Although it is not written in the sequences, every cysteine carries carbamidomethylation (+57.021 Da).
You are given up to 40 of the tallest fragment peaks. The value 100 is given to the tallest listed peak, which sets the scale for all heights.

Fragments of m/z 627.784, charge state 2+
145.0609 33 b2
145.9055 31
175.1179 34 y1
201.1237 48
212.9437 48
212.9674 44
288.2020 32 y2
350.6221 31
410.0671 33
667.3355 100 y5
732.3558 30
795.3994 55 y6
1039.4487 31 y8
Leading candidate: GSADEQYSELR
ID confidence: 0.99
Molecular formula: C51H79N15O22 | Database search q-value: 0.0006 | Source protein: Probable transcriptional regulatory protein EF_2866 (EF_2866, Q830C3) | Protein positions: 73-83 | Species: Enterococcus faecalis

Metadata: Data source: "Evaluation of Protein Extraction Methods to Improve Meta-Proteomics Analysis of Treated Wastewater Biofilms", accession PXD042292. Peptides were generated by digestion with trypsin. The data come from Q Exactive HF.